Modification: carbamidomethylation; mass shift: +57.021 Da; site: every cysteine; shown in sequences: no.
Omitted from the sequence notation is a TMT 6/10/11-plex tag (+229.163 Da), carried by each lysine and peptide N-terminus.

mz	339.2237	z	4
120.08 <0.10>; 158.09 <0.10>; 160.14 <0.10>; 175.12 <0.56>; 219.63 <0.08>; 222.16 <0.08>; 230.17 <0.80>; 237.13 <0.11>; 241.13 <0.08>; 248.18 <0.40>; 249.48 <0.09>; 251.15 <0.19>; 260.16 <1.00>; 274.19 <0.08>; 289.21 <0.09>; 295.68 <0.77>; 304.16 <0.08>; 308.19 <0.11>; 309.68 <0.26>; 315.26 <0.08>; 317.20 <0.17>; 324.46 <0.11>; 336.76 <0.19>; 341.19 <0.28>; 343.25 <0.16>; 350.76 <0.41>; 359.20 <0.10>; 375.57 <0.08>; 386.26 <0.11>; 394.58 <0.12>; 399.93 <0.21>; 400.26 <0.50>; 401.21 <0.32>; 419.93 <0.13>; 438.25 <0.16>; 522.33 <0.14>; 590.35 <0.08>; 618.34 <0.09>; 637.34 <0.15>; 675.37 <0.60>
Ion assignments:
175.12: y1
304.16: y2
401.21: y3
343.25: b1
350.76: b2²⁺
158.09: y1-NH3
637.34: y5-NH3
315.26: a1
230.17: tag ion
Interpretation: IKPRPER
Est. probability: 0.99
Mods: only the fixed ones | Calculated monoisotopic mass: 1352.8658 Da | Intensity explained: 29% | Observed mass: 1352.866 Da

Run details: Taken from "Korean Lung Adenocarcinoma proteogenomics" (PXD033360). Taxonomy: Homo sapiens. Sample details: material: lung tissue; clinical group: never-smoker lung adenocarcinoma without EGFR or ALK alteration; extract: tryptic peptides, high-pH reversed-phase fraction, global proteome; fraction: 21. Proteolysis was carried out with trypsin. Data were collected with HCD fragmentation on Q Exactive.